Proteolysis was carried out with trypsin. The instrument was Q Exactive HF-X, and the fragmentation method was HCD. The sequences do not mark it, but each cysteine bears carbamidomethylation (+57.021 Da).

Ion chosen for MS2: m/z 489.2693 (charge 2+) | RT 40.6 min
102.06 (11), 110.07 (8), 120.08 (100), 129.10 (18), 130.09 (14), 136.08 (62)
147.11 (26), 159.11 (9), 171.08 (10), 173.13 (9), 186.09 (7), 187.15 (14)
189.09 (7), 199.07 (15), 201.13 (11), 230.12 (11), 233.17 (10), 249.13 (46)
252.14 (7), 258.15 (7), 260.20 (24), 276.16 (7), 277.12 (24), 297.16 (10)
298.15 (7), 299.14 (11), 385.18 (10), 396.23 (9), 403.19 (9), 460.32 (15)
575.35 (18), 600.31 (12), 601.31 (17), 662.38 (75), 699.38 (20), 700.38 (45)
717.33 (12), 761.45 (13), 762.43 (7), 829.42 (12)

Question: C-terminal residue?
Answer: It is lysine (K).

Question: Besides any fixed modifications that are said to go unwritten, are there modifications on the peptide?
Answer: None.

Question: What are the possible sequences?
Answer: ESVSDSLLK (very strong)

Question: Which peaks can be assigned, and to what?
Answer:
m/z 102.06: a1
m/z 129.10: y1-H2O
m/z 130.09: y1-NH3
m/z 147.11: y1
m/z 189.09: a2
m/z 199.07: b2-H2O
m/z 260.20: y2
m/z 298.15: b3-H2O
m/z 385.18: b4-H2O
m/z 403.19: b4
m/z 460.32: y4
m/z 575.35: y5
m/z 662.38: y6
m/z 761.45: y7

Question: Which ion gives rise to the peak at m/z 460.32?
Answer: m/z 460.32: y4, the last 4 residues (SLLK), charge 1+.

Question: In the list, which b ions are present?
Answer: b4.